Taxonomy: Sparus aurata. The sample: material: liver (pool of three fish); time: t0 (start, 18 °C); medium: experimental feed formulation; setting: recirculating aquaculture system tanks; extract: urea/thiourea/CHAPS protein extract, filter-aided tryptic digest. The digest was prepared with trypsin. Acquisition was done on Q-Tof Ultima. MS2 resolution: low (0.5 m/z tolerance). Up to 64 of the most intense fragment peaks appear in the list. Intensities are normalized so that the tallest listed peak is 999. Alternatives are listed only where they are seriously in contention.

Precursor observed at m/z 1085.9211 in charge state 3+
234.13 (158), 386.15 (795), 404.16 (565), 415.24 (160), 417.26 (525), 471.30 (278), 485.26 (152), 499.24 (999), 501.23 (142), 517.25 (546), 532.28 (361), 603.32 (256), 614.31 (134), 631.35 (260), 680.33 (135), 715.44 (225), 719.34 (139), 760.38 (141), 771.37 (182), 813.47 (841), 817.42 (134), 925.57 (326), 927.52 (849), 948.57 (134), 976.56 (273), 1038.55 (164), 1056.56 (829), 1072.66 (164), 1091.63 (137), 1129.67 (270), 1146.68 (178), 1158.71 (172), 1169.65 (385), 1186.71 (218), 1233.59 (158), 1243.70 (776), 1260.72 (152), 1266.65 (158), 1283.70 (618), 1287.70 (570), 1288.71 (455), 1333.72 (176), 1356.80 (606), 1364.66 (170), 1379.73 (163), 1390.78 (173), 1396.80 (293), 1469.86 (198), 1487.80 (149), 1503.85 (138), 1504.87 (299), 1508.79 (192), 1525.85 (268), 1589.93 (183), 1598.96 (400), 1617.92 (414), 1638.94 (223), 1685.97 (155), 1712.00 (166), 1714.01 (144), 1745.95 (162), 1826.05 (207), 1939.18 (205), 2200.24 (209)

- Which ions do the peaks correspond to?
  417.26 -> y3, 532.28 -> y4, 603.32 -> y5, 813.47 -> y7, 927.52 -> y8, 1056.56 -> y9, 1169.65 -> y10, 1283.70 -> y11, 1396.80 -> y12, 1525.85 -> y13, 1638.94 -> y14, 976.56 -> b9, 1186.71 -> b11, 1333.72 -> b12, 1390.78 -> b13, 1504.87 -> b14, 1617.92 -> b15, 2200.24 -> b20, 1038.55 -> y9-H2O, 1266.65 -> y11-NH3, 1379.73 -> y12-NH3, 1508.79 -> y13-NH3, 1487.80 -> b14-NH3, 1714.01 -> b16-NH3, 1091.63 -> b20-H2O^2, 234.13 -> a2, 485.26 -> a5, 948.57 -> a9, 1158.71 -> a11

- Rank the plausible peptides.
  NFPPGPRPIPIFGNLLELNLENPLADLER [0.99]

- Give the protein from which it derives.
  Cytochrome P450, family 2, subfamily X, polypeptide 9 (LOC115586055, A0A671VMC7), residues 27 to 55.

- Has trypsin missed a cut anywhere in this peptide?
  It has none.